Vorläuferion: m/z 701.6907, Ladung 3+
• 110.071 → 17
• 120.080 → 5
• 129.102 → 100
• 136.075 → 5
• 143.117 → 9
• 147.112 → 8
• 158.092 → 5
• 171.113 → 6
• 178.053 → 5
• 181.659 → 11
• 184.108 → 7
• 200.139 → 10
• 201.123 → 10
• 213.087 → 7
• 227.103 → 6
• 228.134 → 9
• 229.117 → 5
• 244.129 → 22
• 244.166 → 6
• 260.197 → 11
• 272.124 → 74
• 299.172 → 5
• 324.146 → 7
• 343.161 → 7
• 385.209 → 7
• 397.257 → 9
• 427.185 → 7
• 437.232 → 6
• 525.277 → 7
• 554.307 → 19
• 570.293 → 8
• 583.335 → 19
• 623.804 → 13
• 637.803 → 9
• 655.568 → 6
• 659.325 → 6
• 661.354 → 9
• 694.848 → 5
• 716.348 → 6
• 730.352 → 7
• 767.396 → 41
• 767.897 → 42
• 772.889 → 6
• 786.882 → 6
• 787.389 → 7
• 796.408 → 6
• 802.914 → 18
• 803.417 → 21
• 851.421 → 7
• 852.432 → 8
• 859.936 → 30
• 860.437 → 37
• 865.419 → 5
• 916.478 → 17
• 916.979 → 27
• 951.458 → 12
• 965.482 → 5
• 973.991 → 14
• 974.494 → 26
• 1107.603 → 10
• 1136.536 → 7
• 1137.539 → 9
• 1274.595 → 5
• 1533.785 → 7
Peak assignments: 147.11 y1, 260.20 y2, 397.26 y3, 583.34 y4, 852.43 y7, 1107.60 y9, 554.31 y9++, 661.35 y11++, 1533.79 y13, 767.40 y13++, 802.91 y14++, 859.94 y15++, 916.48 y16++, 973.99 y17++, 272.12 b2, 385.21 b3, 570.29 b5, 851.42 y15-NH3++, 965.48 y17-NH3++, 694.85 b13-NH3++, 129.10 a1, 244.13 a2, 200.14 IN-CO internal, 201.12 DI-CO internal, 213.09 PD internal, 228.13 IN internal, 229.12 DI internal, 299.17 INA internal, 324.15 WH internal, 343.16 DIN internal, 427.19 PDVD internal, 437.23 WHL internal, 110.07 imm. H, 767.90 y13++ M+1, 803.42 y14++ M+1, 860.44 y15++ M+1, 916.98 y16++ M+1, 974.49 y17++ M+1
Possible sequences:
* [Carbamidomethyl]-VDINAPDVDVRGPDWHLK | 80%

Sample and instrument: This one is from Mus musculus. Recorded for this sample: material: keratinocytes; genotype: Cre-inducible TurboID-MAP3K1 transgenic. Digest: trypsin. The fragmentation method was HCD, and the measurements were made on Orbitrap Eclipse.